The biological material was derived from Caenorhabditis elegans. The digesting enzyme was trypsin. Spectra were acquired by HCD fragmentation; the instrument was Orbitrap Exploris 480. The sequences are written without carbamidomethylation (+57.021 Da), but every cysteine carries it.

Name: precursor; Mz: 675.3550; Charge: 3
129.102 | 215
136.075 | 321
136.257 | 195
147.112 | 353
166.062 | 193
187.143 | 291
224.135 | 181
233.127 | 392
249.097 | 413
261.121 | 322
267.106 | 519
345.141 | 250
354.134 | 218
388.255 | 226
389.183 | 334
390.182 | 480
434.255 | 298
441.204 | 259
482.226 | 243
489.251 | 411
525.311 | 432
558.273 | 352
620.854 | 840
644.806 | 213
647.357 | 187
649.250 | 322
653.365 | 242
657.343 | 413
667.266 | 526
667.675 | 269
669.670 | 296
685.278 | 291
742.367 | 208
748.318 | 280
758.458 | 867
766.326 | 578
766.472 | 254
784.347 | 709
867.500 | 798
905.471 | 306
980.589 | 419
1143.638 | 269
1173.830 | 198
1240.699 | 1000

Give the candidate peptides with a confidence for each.
EHSETTVPYLTLQHQLK
P(correct): 99%
Close rivals: none

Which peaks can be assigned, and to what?
- 129.102: y1-H2O
- 136.075: Imm-Y
- 147.112: y1
- 233.127: internal PY-CO
- 249.097: b2-H2O
- 261.121: internal PY
- 267.106: b2
- 354.134: b3
- 388.255: y3
- 434.255: y7^2
- 441.204: b8^2
- 525.311: y4
- 620.854: y10^2
- 653.365: y5
- 667.266: b6-H2O
- 669.670: p-NH3^3
- 685.278: b6
- 766.326: b7-H2O
- 784.347: b7
- 867.500: y7
- 980.589: y8
- 1143.638: y9
- 1240.699: y10

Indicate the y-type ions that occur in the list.
y1, y3, y4, y5, y7, y8, y9 and y10.

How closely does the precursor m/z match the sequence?
Theoretical m/z = 675.3531, thus error = +2.8 ppm.